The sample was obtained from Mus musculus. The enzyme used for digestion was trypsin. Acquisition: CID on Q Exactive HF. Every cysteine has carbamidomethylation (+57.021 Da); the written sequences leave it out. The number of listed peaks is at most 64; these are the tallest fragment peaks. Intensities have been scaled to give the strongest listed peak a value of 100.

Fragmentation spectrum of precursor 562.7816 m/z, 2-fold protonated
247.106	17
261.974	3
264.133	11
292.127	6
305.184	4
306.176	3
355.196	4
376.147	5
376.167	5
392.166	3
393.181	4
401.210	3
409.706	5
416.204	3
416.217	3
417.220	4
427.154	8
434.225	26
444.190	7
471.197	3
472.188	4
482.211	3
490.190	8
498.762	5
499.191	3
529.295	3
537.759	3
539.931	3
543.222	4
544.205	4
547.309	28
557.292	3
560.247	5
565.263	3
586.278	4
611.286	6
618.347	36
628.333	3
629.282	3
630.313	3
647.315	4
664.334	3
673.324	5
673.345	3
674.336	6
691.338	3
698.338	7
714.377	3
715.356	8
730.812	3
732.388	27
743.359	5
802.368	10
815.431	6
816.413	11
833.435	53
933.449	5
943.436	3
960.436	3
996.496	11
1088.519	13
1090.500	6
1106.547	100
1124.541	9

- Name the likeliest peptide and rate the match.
  QYTNAIEGTK (almost certain, 99%)

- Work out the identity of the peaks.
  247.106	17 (none)
261.974	3 (none)
264.133	11 (a(2))
292.127	6 (b(2))
305.184	4 (y(3))
306.176	3 (none)
355.196	4 (none)
376.147	5 (b(3)-NH3)
376.167	5 (none)
392.166	3 (none)
393.181	4 (b(3))
401.210	3 (none)
409.706	5 (none)
416.204	3 (none)
416.217	3 (y(4)-H2O)
417.220	4 (y(8)++)
427.154	8 (none)
434.225	26 (y(4))
444.190	7 (none)
471.197	3 (none)
472.188	4 (none)
482.211	3 (none)
490.190	8 (b(4)-NH3)
498.762	5 (y(9)++)
499.191	3 (none)
529.295	3 (y(5)-H2O)
537.759	3 (none)
539.931	3 (none)
543.222	4 (none)
544.205	4 (none)
547.309	28 (y(5))
557.292	3 (none)
560.247	5 (b(5)-H2O)
565.263	3 (none)
586.278	4 (none)
611.286	6 (none)
618.347	36 (y(6))
628.333	3 (none)
629.282	3 (none)
630.313	3 (none)
647.315	4 (none)
664.334	3 (none)
673.324	5 (b(6)-H2O)
673.345	3 (none)
674.336	6 (none)
691.338	3 (b(6))
698.338	7 (none)
714.377	3 (y(7)-H2O)
715.356	8 (y(7)-NH3)
730.812	3 (none)
732.388	27 (y(7))
743.359	5 (none)
802.368	10 (b(7)-H2O)
815.431	6 (y(8)-H2O)
816.413	11 (y(8)-NH3)
833.435	53 (y(8))
933.449	5 (none)
943.436	3 (none)
960.436	3 (b(9)-H2O)
996.496	11 (y(9))
1088.519	13 (none)
1090.500	6 (none)
1106.547	100 (none)
1124.541	9 (none)

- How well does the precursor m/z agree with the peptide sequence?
  The theoretical value, m/z 562.7828, yields a relative error of -2.0 ppm.

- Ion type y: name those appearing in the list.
  y3, y4, y5, y6, y7, y8 and y9.